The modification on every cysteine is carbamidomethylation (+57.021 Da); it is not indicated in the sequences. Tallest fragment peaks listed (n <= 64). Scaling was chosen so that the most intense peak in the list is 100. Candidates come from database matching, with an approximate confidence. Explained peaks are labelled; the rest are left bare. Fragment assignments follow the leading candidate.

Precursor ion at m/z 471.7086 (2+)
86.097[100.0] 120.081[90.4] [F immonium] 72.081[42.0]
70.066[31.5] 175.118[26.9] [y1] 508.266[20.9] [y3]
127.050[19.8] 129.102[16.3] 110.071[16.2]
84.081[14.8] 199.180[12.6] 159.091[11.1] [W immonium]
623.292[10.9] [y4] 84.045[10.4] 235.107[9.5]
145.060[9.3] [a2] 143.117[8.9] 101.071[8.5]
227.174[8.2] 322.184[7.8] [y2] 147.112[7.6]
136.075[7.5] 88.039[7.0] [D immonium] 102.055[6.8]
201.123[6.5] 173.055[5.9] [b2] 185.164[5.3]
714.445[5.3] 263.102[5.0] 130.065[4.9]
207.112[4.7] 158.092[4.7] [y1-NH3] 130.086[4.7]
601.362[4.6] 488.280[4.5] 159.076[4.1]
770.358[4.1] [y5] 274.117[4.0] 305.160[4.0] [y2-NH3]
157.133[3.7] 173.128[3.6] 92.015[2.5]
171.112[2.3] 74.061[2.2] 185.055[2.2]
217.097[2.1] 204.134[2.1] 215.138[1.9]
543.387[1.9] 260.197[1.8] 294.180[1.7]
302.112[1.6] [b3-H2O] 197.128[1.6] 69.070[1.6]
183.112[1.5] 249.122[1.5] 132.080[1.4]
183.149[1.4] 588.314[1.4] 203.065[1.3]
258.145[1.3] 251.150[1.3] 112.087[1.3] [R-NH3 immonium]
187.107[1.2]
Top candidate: GDFDWFR (confidence 99%)
PTMs: none
Calculated mass: 941.4032 Da
Mass error: -0.6 ppm
Matched intensity: 33%
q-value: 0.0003
From protein: Peroxisomal membrane protein MPV17 (PANT1444_LOCUS20023, A0A6T7UAW2)
Organism: Phaeocystis antarctica

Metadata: The biological source of the sample is Phaeocystis antarctica. The peptides result from digestion with trypsin. Data acquired on Q Exactive.